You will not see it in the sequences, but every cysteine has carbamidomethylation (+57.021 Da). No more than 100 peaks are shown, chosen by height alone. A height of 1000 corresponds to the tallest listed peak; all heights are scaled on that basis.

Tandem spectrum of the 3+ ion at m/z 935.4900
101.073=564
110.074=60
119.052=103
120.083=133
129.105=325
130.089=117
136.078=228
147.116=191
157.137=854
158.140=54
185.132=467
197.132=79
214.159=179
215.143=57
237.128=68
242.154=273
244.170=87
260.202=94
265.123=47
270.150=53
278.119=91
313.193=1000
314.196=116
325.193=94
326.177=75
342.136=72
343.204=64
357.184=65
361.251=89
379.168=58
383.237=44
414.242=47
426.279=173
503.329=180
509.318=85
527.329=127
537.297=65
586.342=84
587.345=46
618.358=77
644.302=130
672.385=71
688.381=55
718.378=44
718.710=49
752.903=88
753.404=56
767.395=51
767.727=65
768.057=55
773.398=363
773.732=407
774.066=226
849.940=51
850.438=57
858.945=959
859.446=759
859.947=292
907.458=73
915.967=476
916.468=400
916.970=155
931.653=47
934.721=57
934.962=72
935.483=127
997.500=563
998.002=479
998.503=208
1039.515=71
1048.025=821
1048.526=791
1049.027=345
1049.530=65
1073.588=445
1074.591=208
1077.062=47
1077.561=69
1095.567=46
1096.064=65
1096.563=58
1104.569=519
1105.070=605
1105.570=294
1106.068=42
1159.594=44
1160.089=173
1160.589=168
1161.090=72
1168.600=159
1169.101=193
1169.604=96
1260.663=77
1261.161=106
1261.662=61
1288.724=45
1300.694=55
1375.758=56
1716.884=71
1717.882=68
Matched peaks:
147.12	y1
260.20	y2
361.25	y3
503.33	y5
618.36	y6
1073.59	y10
537.30	y10(2+)
1288.72	y12
1375.76	y13
688.38	y13(2+)
752.90	y14(2+)
1716.88	y16
858.95	y16(2+)
915.97	y17(2+)
997.50	y18(2+)
1048.03	y19(2+)
1104.57	y20(2+)
1168.60	y21(2+)
1260.66	y23(2+)
130.09	y1-NH3
849.94	y16-H2O(2+)
907.46	y17-NH3(2+)
1039.52	y19-NH3(2+)
1095.57	y20-H2O(2+)
1159.59	y21-H2O(2+)
1160.09	y21-NH3(2+)
129.11	a1
101.07	Q immonium
136.08	Y immonium
753.40	y14(2+) M+1
850.44	y16-H2O(2+) M+1
859.45	y16(2+) M+1
859.95	y16(2+) M+2
916.47	y17(2+) M+1
916.97	y17(2+) M+2
998.00	y18(2+) M+1
998.50	y18(2+) M+2
1048.53	y19(2+) M+1
1049.03	y19(2+) M+2
1049.53	y19(2+) M+3
1074.59	y10 M+1
1096.06	y20-H2O(2+) M+1
1096.56	y20-H2O(2+) M+2
1105.07	y20(2+) M+1
1105.57	y20(2+) M+2
1106.07	y20(2+) M+3
1160.59	y21-NH3(2+) M+1
1161.09	y21-NH3(2+) M+2
1169.10	y21(2+) M+1
1169.60	y21(2+) M+2
1261.16	y23(2+) M+1
1261.66	y23(2+) M+2
1717.88	y16 M+1
Rank 1: (+43.01)-IKAIQLTYNPDESSKPNMIDAATLK
Conf.: highly likely
Also possible: IK(+43.01)AIQLTYNPDESSKPNMIDAATLK, less likely
The site of the modification is ambiguous.
Formula: C122H202N32O41S
Precursor mass error: +2.0 ppm
Explained intensity: 65%
Protein match: Fibrinogen gamma chain (FGG, P02679)
Protein positions: 87-111
Protein's organism: Homo sapiens
Precursor neutral mass: 2803.448 Da
Residues the ladder does not order: I1-K2, A3-I4, P10-D11, S14-K15, P16-I19

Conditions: The specimen is from Homo sapiens. The sample: material: blood plasma; clinical group: obesity; extract: undepleted plasma digest. These are HCD spectra.